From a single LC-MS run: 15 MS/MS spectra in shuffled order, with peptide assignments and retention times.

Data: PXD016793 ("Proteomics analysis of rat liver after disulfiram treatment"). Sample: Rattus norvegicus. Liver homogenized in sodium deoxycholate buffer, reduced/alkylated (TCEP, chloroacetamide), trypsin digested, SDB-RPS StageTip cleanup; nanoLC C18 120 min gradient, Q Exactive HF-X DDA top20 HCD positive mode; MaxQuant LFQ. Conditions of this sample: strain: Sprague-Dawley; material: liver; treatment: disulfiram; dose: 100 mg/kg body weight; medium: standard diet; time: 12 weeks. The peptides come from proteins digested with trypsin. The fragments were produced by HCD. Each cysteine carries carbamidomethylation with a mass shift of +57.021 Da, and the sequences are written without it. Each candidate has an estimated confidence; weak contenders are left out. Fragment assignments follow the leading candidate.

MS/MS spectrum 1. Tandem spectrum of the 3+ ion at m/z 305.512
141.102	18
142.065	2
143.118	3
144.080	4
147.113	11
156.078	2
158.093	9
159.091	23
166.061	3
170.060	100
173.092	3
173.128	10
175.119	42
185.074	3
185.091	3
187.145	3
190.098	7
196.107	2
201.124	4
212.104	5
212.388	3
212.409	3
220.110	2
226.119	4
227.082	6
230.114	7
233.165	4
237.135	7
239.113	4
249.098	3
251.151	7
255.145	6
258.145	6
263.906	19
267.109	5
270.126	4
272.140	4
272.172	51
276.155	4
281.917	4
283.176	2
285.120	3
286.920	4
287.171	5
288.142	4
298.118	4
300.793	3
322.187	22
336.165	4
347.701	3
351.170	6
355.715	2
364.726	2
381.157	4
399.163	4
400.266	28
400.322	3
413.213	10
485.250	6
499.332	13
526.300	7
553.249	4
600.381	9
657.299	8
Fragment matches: 175.119 = y1, 272.172 = y2, 400.266 = y3, 499.332 = y4, 600.381 = y5, 364.726 = y7(2+), 322.187 = b6(2+), 158.093 = y1-NH3, 255.145 = y2-NH3, 355.715 = y7-H2O(2+), 212.104 = int GAT-H2O, 230.114 = int GAT, 159.091 = Imm-W
Match: WGATVKPR - 99%
Elution time: 38.1 minutes

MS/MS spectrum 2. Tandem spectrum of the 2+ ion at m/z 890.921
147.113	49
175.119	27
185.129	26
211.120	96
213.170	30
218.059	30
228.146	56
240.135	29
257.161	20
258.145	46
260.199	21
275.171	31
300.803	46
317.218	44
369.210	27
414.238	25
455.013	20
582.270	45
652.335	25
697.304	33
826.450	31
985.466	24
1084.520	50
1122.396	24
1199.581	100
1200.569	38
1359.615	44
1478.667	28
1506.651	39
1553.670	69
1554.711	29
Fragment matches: 147.113 = y1, 275.171 = y2, 582.270 = y4, 697.304 = y5, 1553.670 = y13, 228.146 = b2, 652.335 = b6, 985.466 = b9, 1199.581 = b11, 1359.615 = b12, 1506.651 = b13, 257.161 = y2-H2O, 258.145 = y2-NH3, 211.120 = b2-NH3, 1478.667 = a13
Match: ARPPTEGEFVDCFQK - 99%
Elution time: 78.3 minutes

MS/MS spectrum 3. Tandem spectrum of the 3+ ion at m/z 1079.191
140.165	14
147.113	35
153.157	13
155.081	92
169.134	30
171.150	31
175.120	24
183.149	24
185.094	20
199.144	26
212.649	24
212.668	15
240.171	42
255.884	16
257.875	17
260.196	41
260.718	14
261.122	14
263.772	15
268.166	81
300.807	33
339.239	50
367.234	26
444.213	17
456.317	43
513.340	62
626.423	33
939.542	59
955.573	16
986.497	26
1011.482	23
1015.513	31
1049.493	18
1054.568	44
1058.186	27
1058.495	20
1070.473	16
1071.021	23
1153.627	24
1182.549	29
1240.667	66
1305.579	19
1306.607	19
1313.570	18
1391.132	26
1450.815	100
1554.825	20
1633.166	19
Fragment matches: 147.113 = y1, 260.196 = y2, 456.317 = y4, 513.340 = y5, 626.423 = y6, 939.542 = y9, 1054.568 = y10, 1153.627 = y11, 1240.667 = y12, 1450.815 = y14, 155.081 = b2, 268.166 = b3, 367.234 = b4, 1011.482 = b9, 1305.579 = b23(2+), 240.171 = a3, 339.239 = a4, 185.094 = int SP
Match: GPIVTNEYHCLGCM(ox)HPISVDSPELGPVLK - 99%
Elution time: 110.2 minutes

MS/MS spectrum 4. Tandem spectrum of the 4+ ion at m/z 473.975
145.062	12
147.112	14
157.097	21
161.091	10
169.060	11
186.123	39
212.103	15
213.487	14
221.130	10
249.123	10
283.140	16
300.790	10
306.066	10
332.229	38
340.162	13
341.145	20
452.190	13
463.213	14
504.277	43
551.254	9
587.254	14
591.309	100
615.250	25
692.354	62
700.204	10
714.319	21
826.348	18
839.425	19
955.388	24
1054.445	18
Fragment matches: 147.112 = y1, 332.229 = y3, 504.277 = y5, 591.309 = y6, 692.354 = y7, 839.425 = y8, 157.097 = b2, 551.254 = b5, 714.319 = b6, 463.213 = b8(2+), 145.062 = int SG, 186.123 = int GK, 212.103 = int PN, 249.123 = int FT, 341.145 = int PNE, 452.190 = int GQEH
Match: VGQEHYPNEFTSGDGKK - 99%
Elution time: 43.2 minutes

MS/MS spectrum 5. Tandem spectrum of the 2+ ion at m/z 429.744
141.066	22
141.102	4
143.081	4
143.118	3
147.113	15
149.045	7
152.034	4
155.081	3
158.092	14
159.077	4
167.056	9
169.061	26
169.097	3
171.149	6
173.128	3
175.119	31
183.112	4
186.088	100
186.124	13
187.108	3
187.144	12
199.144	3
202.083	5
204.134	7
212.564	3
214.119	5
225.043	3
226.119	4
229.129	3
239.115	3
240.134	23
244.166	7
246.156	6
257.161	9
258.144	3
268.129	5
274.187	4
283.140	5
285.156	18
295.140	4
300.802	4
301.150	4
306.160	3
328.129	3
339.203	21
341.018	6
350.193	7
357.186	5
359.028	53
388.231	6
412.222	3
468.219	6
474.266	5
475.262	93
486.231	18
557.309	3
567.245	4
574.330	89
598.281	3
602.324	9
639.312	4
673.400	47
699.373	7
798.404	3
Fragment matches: 175.119 = y1, 274.187 = y2, 388.231 = y3, 475.262 = y4, 574.330 = y5, 673.400 = y6, 186.088 = b2, 285.156 = b3, 229.129 = y4-H2O(2+), 557.309 = y5-NH3, 169.061 = b2-NH3, 268.129 = b3-NH3, 158.092 = a2, 257.161 = a3, 169.097 = int VS-H2O, 171.149 = int VV-CO, 186.124 = int NV-CO, 187.108 = int VS, 199.144 = int VV, 202.083 = int SN, 214.119 = int NV, 283.140 = int VSN-H2O, 301.150 = int VSN
Match: ANVVSNVR - 99%
Elution time: 34.4 minutes

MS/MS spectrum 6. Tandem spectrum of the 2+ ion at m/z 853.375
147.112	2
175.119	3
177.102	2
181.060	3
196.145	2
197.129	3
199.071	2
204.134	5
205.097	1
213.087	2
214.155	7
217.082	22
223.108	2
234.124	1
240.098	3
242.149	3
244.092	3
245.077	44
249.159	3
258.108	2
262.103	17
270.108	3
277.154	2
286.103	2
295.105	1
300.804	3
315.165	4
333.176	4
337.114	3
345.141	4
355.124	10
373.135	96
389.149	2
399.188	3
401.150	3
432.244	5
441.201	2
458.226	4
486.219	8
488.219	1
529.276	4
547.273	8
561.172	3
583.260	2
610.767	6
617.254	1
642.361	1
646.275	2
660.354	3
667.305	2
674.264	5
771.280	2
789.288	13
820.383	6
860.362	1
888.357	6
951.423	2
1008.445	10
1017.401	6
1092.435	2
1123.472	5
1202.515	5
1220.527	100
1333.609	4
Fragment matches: 147.112 = y1, 204.134 = y2, 333.176 = y3, 432.244 = y4, 547.273 = y5, 660.354 = y6, 820.383 = y7, 951.423 = y8, 1008.445 = y9, 1123.472 = y10, 1220.527 = y11, 610.767 = y11(2+), 1333.609 = y12, 667.305 = y12(2+), 245.077 = b2, 373.135 = b3, 486.219 = b4, 315.165 = y3-H2O, 1202.515 = y11-H2O, 355.124 = b3-H2O, 217.082 = a2, 345.141 = a3, 458.226 = a4, 213.087 = int PD, 214.155 = int QI-CO, 240.098 = int EQ-H2O, 242.149 = int QI, 258.108 = int EQ, 270.108 = int PDG, 389.149 = int CID, 401.150 = int PDGM, 488.219 = int CIDV, 674.264 = int PDGMCI
Match: DEQIPDGMCIDVEGK - 99%
Elution time: 96.9 minutes

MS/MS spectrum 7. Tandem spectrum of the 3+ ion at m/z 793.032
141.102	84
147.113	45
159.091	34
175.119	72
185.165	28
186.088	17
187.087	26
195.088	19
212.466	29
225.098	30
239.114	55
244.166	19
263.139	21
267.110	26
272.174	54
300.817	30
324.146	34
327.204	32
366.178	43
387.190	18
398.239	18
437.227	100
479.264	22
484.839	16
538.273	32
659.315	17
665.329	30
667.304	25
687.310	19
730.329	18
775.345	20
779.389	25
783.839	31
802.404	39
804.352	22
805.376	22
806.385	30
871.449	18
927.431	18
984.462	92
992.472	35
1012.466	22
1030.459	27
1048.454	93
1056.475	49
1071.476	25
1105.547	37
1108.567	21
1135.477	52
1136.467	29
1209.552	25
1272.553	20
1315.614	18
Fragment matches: 175.119 = y1, 667.304 = y5, 804.352 = y6, 1048.454 = y8, 1135.477 = y9, 1272.553 = y10, 783.839 = y12(2+), 437.227 = b3, 538.273 = b4, 1105.547 = b9, 665.329 = b11(2+), 1030.459 = y8-H2O, 775.345 = y12-NH3(2+), 272.174 = a2, 159.091 = Imm-W
Match: LWHTSSVFFHSPM(ox)HEYAER - 99%
Elution time: 79.0 minutes

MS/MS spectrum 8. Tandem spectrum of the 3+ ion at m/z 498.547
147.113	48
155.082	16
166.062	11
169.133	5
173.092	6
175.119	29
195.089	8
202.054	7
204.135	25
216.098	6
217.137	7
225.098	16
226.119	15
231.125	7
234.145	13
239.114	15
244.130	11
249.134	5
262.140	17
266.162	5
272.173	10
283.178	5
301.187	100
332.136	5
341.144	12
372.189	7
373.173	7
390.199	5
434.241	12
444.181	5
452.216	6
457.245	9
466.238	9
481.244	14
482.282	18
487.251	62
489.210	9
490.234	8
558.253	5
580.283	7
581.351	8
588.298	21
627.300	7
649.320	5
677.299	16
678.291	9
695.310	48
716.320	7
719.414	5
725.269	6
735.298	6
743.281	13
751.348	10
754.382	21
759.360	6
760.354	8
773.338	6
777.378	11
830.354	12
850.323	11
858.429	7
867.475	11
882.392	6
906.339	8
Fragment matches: 147.113 = y1, 262.140 = y2, 390.199 = y3, 487.251 = y4, 244.130 = y4(2+), 588.298 = y5, 266.162 = b2, 743.281 = b6, 906.339 = b7, 372.189 = y3-H2O, 373.173 = y3-NH3, 249.134 = b2-NH3, 725.269 = b6-H2O, 341.144 = int PQD
Match: KHCDDSYTPQDK - 90%
Elution time: 23.9 minutes

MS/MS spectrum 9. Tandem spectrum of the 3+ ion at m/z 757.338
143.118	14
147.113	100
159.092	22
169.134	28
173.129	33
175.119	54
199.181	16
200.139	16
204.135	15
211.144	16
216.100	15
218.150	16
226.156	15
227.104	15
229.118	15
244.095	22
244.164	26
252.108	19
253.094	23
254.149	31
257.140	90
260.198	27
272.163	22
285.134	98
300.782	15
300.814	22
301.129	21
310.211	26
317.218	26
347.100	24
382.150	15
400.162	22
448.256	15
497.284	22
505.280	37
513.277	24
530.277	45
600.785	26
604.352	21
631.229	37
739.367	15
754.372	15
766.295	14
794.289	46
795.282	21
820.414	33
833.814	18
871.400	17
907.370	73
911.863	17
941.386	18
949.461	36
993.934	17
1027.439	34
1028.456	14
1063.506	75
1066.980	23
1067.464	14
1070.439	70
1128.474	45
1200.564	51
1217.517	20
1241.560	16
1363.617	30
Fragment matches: 147.113 = y1, 260.198 = y2, 317.218 = y3, 448.256 = y4, 505.280 = y5, 604.352 = y6, 820.414 = y8, 949.461 = y9, 1063.506 = y10, 1200.564 = y11, 600.785 = y11(2+), 1363.617 = y12, 1066.980 = y18(2+), 285.134 = b2, 400.162 = b3, 631.229 = b5, 794.289 = b6, 907.370 = b7, 1070.439 = b8, 911.863 = b15(2+), 382.150 = b3-H2O, 257.140 = a2, 766.295 = a6, 216.100 = int NE-CO, 229.118 = int EV, 244.095 = int NE, 252.108 = int HN, 301.129 = int YH, 347.100 = int DCA
Match: HFDCAYLYHNESEVGMGIK - 99%
Elution time: 88.7 minutes

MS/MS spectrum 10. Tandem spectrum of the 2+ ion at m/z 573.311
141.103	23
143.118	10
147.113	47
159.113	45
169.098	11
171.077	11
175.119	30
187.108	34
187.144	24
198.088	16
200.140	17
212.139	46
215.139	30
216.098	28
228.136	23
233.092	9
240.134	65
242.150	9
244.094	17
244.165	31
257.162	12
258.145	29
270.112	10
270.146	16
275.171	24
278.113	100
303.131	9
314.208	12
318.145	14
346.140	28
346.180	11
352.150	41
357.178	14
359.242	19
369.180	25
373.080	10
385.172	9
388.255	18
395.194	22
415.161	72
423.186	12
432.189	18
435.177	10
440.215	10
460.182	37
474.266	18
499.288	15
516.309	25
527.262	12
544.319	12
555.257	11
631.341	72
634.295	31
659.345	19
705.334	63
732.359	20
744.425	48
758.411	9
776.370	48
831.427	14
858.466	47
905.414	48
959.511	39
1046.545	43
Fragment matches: 147.113 = y1, 275.171 = y2, 388.255 = y3, 516.309 = y4, 631.341 = y5, 744.425 = y6, 858.466 = y7, 959.511 = y8, 1046.545 = y9, 187.108 = b2, 257.162 = y2-H2O, 258.145 = y2-NH3, 499.288 = y4-NH3, 169.098 = b2-H2O, 270.146 = b3-H2O, 385.172 = b4-NH3, 159.113 = a2, 303.131 = int STN, 357.178 = int IDQ
Match: VSTNIDQLQK - 99%
Elution time: 56.2 minutes

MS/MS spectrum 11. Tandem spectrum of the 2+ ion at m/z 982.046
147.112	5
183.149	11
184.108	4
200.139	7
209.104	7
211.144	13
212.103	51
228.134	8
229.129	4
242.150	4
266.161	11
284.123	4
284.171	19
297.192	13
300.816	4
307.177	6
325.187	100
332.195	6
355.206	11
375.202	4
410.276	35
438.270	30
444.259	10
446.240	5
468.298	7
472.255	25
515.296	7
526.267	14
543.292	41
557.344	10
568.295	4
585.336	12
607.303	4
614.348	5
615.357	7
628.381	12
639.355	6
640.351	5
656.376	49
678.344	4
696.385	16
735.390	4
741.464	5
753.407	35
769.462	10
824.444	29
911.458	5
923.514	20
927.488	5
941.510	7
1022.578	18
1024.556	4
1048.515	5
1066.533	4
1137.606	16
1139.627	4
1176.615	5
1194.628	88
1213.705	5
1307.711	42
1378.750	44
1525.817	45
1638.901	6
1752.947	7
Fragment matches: 147.112 = y1, 284.171 = y2, 355.206 = y3, 696.385 = y6, 753.407 = y7, 824.444 = y8, 923.514 = y9, 1022.578 = y10, 1137.606 = y11, 1194.628 = y12, 1307.711 = y13, 1378.750 = y14, 1525.817 = y15, 1638.901 = y16, 1752.947 = y17, 211.144 = b2, 325.187 = b3, 438.270 = b4, 585.336 = b5, 656.376 = b6, 769.462 = b7, 941.510 = b9, 266.161 = y2-H2O, 1176.615 = y12-H2O, 307.177 = b3-H2O, 639.355 = b6-NH3, 183.149 = a2, 297.192 = a3, 410.276 = a4, 557.344 = a5, 628.381 = a6, 741.464 = a7, 184.108 = int PN-CO, 200.139 = int NI-CO, 209.104 = int AH, 212.103 = int PN, 228.134 = int NI, 242.150 = int AIG, 332.195 = int IFA, 375.202 = int NIF, 446.240 = int NIFA, 472.255 = int PNIF, 543.292 = int PNIFA
Match: IPNIFAIGDVVAGPMLAHK - 99%
Elution time: 135.4 minutes

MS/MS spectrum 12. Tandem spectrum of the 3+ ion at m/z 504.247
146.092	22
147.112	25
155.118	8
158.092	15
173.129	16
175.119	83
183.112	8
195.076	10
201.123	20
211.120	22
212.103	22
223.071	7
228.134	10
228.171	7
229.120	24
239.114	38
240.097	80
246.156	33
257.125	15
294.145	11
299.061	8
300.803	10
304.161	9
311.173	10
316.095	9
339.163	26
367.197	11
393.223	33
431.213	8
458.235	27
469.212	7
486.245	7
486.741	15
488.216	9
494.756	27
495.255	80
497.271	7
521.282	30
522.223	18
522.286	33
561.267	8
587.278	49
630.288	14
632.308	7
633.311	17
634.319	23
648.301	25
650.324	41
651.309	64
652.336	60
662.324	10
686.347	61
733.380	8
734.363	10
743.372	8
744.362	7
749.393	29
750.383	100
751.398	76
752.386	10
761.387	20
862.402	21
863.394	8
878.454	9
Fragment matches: 175.119 = y1, 304.161 = y2, 228.171 = b2, 561.267 = b5, 648.301 = b6, 761.387 = b7, 495.255 = b9(2+), 158.092 = y1-NH3, 458.235 = y4-CH4SO, 587.278 = y5-CH4SO, 686.347 = y6-CH4SO, 497.271 = b5-CH4SO, 630.288 = b6-H2O, 743.372 = b7-H2O, 744.362 = b7-NH3, 486.245 = b9-H2O(2+), 486.741 = b9-NH3(2+)
Match: VKEGM(ox)SIVEAM(ox)ER - 99%
Probably co-isolated: QQVEQFAR [z=2] - 246.156 = y2, 257.125 = b2, 393.223 = y3, 521.282 = y4, 650.324 = y5, 749.393 = y6
Elution time: 41.9 minutes

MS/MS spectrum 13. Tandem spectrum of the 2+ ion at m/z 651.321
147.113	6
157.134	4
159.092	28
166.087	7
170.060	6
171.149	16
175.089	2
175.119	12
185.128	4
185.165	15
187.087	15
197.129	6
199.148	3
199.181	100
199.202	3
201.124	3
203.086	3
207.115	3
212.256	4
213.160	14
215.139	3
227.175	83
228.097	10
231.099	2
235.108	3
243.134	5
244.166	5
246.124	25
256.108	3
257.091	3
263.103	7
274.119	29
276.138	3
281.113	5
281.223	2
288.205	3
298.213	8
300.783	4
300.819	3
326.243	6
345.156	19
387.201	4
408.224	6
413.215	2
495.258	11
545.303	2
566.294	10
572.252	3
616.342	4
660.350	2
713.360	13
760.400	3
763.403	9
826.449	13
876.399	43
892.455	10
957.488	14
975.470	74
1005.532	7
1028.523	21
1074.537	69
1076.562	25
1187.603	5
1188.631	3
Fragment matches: 147.113 = y1, 408.224 = y4, 495.258 = y5, 566.294 = y6, 713.360 = y7, 826.449 = y8, 957.488 = y9, 1028.523 = y10, 274.119 = b2, 345.156 = b3, 256.108 = b2-H2O, 246.124 = a2, 159.092 = Imm-W
Match: SWAMLFASGGFK - 98%
Probably co-isolated: LLALEFAQELR [z=2] - 175.119 = y1, 227.175 = b2, 288.205 = y2, 298.213 = b3, 545.303 = y4, 616.342 = y5, 892.455 = y7, 1005.532 = y8
Elution time: 133.1 minutes

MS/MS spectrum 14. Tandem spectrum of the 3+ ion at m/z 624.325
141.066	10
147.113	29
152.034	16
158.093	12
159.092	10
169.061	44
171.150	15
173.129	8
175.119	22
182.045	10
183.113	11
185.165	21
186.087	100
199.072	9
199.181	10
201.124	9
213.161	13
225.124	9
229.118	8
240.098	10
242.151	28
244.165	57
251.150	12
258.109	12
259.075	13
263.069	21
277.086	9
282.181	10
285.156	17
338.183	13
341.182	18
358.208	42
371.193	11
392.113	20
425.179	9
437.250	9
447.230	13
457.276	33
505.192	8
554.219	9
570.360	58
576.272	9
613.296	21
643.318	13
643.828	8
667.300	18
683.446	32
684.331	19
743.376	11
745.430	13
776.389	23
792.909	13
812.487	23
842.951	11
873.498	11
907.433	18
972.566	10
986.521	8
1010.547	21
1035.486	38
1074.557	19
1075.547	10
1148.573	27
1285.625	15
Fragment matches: 147.113 = y1, 244.165 = y2, 358.208 = y3, 457.276 = y4, 570.360 = y5, 683.446 = y6, 812.487 = y7, 1074.557 = y9, 242.151 = b2, 371.193 = b3, 613.296 = b5, 684.331 = b6, 341.182 = y3-NH3, 1010.547 = y9-CH4SO, 225.124 = b2-NH3, 667.300 = b6-NH3, 392.113 = int DM(ox)E, 505.192 = int IDM(ox)E
Match: LQEQNAIDM(ox)EIIVNPK - 99%
Elution time: 93.9 minutes

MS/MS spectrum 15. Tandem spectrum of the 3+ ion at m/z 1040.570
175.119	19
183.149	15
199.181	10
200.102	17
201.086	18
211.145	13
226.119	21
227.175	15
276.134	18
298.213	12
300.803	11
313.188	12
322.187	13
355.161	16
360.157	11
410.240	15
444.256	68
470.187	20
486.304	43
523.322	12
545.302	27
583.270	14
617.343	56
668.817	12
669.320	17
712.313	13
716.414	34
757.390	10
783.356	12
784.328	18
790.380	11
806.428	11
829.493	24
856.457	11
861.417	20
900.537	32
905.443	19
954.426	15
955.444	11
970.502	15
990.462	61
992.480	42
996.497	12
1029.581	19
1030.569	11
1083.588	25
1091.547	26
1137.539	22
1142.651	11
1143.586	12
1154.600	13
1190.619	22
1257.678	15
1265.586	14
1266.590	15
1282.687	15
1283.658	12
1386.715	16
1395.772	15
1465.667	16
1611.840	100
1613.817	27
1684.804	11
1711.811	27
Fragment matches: 175.119 = y1, 486.304 = y4, 617.343 = y5, 716.414 = y6, 829.493 = y7, 900.537 = y8, 1029.581 = y9, 1142.651 = y10, 1257.678 = y11, 1386.715 = y12, 1611.840 = y14, 806.428 = y14(2+), 227.175 = b2, 298.213 = b3, 757.390 = b7, 856.457 = b8, 970.502 = b9, 1083.588 = b10, 1282.687 = b12, 1395.772 = b13, 199.181 = a2, 313.188 = int IAQ, 355.161 = int PQE, 470.187 = int PQED, 583.270 = int PQEDL, 712.313 = int PQEDLE
Match: LLAVEACVNIAQLLPQEDLEALVMPTLR - 99%
Elution time: 136.4 minutes